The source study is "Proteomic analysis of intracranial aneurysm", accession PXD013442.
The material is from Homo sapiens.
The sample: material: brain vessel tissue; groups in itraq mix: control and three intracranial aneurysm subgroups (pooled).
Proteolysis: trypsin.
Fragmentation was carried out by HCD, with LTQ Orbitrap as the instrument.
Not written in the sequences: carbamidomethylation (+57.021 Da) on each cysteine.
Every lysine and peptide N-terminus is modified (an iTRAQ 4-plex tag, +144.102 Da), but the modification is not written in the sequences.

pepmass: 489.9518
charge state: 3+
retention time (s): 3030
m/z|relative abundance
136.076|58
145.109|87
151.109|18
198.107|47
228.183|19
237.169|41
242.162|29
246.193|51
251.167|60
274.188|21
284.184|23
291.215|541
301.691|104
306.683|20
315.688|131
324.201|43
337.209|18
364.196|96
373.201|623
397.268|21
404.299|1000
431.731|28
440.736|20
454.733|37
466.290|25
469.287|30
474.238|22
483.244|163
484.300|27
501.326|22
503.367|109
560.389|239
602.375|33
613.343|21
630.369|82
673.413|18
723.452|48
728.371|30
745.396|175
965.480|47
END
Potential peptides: {"RLSEDYGVLK": 0.99}
Modifications: only the fixed ones
Elemental formula: C60[13C]6H110N16[15N]2O19
Calculated mass: 1466.8337 Da
Error: -0.1 ppm
Intensity explained: 89%
Bonds covered: 8 of 9
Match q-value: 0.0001
From protein: Peroxiredoxin-2 (PRDX2, P32119)
Location: 110-119
Taxon: Homo sapiens
Precursor neutral mass: 1466.834 Da
Fragment assignments: 291.215 is y1, 404.299 is y2, 503.367 is y3, 560.389 is y4, 723.452 is y5, 151.109 is b1^2, 501.326 is b3, 251.167 is b3^2, 630.369 is b4, 315.688 is b4^2, 745.396 is b5, 373.201 is b5^2, 454.733 is b6^2, 965.480 is b7, 483.244 is b7^2, 274.188 is y1-NH3, 397.268 is b2-NH3, 484.300 is b3-NH3, 242.162 is b3-H2O^2, 613.343 is b4-NH3, 306.683 is b4-H2O^2, 728.371 is b5-NH3, 364.196 is b5-H2O^2, 474.238 is b7-H2O^2, 602.375 is a4, 136.076 is imm Y, 145.109 is cleaved tag